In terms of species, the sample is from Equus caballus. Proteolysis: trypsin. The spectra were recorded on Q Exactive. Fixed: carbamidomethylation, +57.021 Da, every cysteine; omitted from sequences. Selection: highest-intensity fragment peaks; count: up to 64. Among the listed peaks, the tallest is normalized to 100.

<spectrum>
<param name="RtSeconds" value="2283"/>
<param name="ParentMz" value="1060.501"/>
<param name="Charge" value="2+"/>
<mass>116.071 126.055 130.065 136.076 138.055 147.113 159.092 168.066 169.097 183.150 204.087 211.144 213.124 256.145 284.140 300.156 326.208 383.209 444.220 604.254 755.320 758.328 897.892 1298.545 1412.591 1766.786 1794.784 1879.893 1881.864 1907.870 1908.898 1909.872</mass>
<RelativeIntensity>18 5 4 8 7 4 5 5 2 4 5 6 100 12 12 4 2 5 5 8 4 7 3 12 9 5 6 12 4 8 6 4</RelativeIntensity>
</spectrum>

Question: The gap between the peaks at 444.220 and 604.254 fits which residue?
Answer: With a residue mass of 160.031, cysteine (C) with carbamidomethylation matches the gap of 160.034.

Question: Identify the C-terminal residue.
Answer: Proline (P).

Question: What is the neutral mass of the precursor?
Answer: The value is 2118.987 Da, the product of (m/z − 1.00728) and 2.

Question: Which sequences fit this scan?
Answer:
  RSAECPGPAQEDNPWVLPP, probability 99%

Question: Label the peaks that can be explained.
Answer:
mz,ion
213.124,y2
116.071,y1
1298.545,b12
284.140,PW internal
256.145,PW-CO internal
1412.591,b13
1907.870,b17
604.254,b5
758.328,b7
1794.784,b16
211.144,LP internal
383.209,PWV internal
1766.786,a16
444.220,b4
159.092,imm(W)
183.150,LP-CO internal
755.320,b14^2
897.892,b16^2
326.208,y3
169.097,PA internal

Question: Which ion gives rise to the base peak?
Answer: The ion y2 accounts for m/z 213.124: the last 2 residues (PP), charge 1+.